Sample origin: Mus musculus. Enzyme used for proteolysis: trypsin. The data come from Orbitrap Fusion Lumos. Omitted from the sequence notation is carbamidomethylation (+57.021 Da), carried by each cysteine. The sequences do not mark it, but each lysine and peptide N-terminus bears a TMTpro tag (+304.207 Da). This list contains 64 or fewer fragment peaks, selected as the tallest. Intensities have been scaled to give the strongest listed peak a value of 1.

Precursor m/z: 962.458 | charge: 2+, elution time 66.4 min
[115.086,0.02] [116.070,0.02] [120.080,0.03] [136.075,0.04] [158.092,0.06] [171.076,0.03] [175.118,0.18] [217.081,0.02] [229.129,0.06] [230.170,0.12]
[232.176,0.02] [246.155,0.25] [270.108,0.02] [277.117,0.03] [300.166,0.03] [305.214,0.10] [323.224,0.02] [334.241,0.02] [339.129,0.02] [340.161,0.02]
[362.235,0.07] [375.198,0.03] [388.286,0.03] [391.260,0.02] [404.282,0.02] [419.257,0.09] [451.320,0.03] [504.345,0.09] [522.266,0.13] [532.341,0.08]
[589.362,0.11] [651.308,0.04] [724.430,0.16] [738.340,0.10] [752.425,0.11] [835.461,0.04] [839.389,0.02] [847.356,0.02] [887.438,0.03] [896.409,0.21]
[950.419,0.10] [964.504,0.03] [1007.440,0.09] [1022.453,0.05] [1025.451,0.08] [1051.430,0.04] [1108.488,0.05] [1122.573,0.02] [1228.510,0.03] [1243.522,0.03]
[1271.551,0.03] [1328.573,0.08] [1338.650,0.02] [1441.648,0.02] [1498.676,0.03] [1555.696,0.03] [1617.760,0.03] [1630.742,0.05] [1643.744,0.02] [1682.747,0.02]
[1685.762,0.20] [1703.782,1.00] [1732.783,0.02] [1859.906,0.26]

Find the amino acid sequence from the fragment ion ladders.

Converting the precursor at m/z 962.458 (2+) to neutral mass gives 1922.901 Da.

y ions read from the C-terminal end; the starting point is water plus a proton (19.018):
y1 175.118: +156.100 = R
y2 246.155: +71.037 = A
y3 375.198: +129.043 = E
y4 522.266: +147.068 = F
y5 651.308: +129.042 = E
y6 738.340: +87.032 = S
y7 839.389: +101.049 = T
y8 896.409: +57.020 = G
y9 1025.451: +129.042 = E
Gap from the last y ion to MH+: 898.46 = a stretch that the mass alone does not identify

Reading the b ions from the N-terminus, with a proton (1.007) as the start:
b1 362.235: +361.228 = G with the terminal +304.21
b2 419.257: +57.022 = G
b3 532.341: +113.084 = L/I
b4 589.362: +57.021 = G
b5 752.425: +163.063 = Y

From b 752.425, y 1025.451 and the neutral mass: 147.04 = M(+15.99)

Assigned peptide GGLGYM[Oxidation]EGTSEFEAR, theoretical mass 1922.900 Da. The ladders do not distinguish L from I.

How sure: high
Marked peaks: 175.118 -> y1, 246.155 -> y2, 375.198 -> y3, 522.266 -> y4, 651.308 -> y5, 738.340 -> y6, 839.389 -> y7, 896.409 -> y8, 1025.451 -> y9, 362.235 -> b1, 419.257 -> b2, 532.341 -> b3, 589.362 -> b4, 752.425 -> b5, 158.092 -> y1-NH3, 229.129 -> y2-NH3, 1007.440 -> y9-H2O, 1108.488 -> y10-CH4SO, 1271.551 -> y11-CH4SO, 1328.573 -> y12-CH4SO, 1441.648 -> y13-CH4SO, 1498.676 -> y14-CH4SO, 835.461 -> b6-CH4SO, 964.504 -> b7-CH4SO, 1122.573 -> b9-CH4SO, 1338.650 -> b11-CH4SO, 334.241 -> a1, 391.260 -> a2, 504.345 -> a3, 724.430 -> a5, 120.080 -> imm F, 136.075 -> imm Y, 305.214 -> whole tag